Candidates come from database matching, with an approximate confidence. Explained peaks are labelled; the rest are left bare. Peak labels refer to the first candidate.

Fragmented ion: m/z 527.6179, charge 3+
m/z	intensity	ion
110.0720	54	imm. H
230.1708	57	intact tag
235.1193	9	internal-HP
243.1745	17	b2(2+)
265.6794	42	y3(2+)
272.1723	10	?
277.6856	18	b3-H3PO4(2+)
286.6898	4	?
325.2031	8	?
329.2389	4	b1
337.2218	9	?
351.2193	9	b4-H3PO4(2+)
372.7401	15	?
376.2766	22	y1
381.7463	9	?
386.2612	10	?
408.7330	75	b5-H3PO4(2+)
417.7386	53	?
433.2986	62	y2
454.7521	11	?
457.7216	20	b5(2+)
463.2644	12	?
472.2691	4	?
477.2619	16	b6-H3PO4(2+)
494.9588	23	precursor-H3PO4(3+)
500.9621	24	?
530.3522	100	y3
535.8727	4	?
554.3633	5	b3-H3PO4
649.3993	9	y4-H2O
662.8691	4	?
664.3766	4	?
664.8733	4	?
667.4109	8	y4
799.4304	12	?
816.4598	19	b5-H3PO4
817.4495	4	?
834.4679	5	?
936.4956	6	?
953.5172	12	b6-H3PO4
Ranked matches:
* [TMT6plex]-VRS[Phospho]FDHPGK[TMT6plex] (0.99)
Modifications: a TMT 6/10/11-plex tag on the N-terminus, phosphorylation on S3 and a TMT 6/10/11-plex tag on K9
Elemental formula: C62[13C]8H112N17[15N]2O20P
Calculated mass: 1579.8278 Da
Matched intensity: 73%
Backbone bonds with an ion: 6 of 8
From protein: 4'-phosphopantetheine phosphatase (Pank4, Q80YV4)
Position in protein: 61-69
Taxon: Mus musculus
Order not shown by the fragments: S3-D5

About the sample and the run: Origin (species): Mus musculus. Recorded for this sample: method: TMT labelled, phosphopeptide enrichment, LC-MS/MS. Proteolysis: trypsin. Which fragmentation method? HCD.